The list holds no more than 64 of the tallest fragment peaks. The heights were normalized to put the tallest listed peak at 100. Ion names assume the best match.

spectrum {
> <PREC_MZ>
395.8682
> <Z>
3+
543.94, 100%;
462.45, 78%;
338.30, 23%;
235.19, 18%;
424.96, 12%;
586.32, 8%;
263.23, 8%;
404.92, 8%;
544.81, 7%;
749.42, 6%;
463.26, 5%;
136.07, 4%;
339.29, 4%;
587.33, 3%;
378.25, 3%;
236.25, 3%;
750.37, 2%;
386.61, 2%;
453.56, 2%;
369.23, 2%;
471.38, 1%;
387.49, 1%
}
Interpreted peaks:
338.30: y2+
404.92: y7++
462.45: y8++
543.94: y9++
263.23: b2+
378.25: b3+
424.96: b8++
235.19: a2+
136.07: imm. Y
Peptide candidates:
#1 VYDAGVKDYR | 99%
Calculated monoisotopic mass: 1184.5826 Da
Mass error: +0.2 ppm
Explained intensity: 84%
Bond coverage: 4 of 9
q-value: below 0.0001
Observed mass: 1184.583 Da

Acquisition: Species in the dataset: Bathymodiolus thermophilus and Bathymodiolus azoricus. The sample: material: gill tissue. Peptides were generated by digestion with trypsin. Fragments were measured at unit resolution, so match them within 0.5 m/z.